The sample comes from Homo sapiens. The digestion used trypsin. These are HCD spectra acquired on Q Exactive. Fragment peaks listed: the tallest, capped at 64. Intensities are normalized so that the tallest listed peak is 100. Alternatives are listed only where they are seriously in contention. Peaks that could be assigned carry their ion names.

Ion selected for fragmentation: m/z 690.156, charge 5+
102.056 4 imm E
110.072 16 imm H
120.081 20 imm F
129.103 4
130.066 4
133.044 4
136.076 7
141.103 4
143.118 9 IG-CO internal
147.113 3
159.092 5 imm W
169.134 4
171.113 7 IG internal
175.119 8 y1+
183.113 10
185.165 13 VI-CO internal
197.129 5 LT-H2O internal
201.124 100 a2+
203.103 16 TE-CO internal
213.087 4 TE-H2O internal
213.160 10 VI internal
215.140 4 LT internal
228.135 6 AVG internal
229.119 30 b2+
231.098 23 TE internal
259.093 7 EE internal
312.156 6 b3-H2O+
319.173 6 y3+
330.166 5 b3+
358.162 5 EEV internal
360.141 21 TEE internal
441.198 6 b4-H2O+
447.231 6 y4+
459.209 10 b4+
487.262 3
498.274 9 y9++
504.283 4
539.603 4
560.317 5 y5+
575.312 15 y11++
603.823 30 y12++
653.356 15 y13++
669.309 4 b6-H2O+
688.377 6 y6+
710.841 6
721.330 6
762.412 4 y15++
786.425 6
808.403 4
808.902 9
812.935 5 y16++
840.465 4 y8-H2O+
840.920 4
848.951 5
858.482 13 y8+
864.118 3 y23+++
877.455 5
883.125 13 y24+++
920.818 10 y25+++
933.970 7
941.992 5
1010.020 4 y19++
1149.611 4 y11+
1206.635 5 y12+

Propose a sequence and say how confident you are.
DLTEEVIGSELK[GG]HWATFAVGPGHGIQLQSGR - very strong

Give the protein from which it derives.
Sialidase-3 (NEU3, Q9UQ49), residues 143 to 173.